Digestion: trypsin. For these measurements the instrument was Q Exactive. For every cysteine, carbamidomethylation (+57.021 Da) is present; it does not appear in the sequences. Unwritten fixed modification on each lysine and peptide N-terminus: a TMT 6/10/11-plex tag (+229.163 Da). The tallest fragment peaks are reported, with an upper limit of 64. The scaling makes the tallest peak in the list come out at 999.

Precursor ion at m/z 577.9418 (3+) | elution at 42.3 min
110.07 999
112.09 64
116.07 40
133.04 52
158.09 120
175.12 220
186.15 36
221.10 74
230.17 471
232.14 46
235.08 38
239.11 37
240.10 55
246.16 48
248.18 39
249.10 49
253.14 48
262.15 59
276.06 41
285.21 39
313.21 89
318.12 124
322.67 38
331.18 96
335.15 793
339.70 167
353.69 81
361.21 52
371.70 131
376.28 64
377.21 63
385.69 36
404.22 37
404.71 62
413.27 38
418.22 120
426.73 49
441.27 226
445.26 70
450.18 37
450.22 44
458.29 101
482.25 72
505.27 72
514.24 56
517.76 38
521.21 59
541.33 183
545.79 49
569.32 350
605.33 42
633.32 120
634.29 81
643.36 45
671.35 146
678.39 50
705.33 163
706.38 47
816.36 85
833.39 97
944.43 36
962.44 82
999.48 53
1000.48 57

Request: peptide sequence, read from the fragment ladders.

A precursor at m/z 577.9418 with charge 3+ means a neutral mass of 1730.804 Da.

Series: y; read from: C-terminus; start: water plus a proton (19.018):
y1 175.12: +156.10 = R
y2 335.15: +160.03 = C(+57.02)
y3 450.18: +115.03 = D
y4 521.21: +71.03 = A
y5 634.29: +113.08 = L/I
y6 705.33: +71.04 = A
y7 833.39: +128.06 = Q
y8 962.44: +129.05 = E
From the end of the y ladder to the whole peptide (MH+): 769.37 = unidentified residues

In the b series, reading runs from the N-terminus and begins at a proton (1.007):
b1 377.21: +376.20 = M(+15.99) with the terminal +229.16
b2 505.27: +128.06 = Q
b3 633.32: +128.05 = Q

Between the cleavages of b 633.32 and y 962.44, by the precursor mass: 137.06 = H

Record: peptide M[Oxidation]QQHEQALADCR, matched; mass 1730.803 Da, calculated. The ladders do not distinguish L from I.

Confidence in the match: 99%
Fragment assignments:
175.12: y1
335.15: y2
450.18: y3
521.21: y4
634.29: y5
705.33: y6
833.39: y7
962.44: y8
377.21: b1
505.27: b2
633.32: b3
385.69: b4 2+
450.22: b5 2+
514.24: b6 2+
158.09: y1-NH3
318.12: y2-NH3
816.36: y7-NH3
944.43: y8-H2O
441.27: b2-CH4SO
569.32: b3-CH4SO
706.38: b4-CH4SO
605.33: a3
276.06: internal DC
110.07: H immonium
112.09: R-NH3 immonium
133.04: C(cam) immonium
230.17: tag ion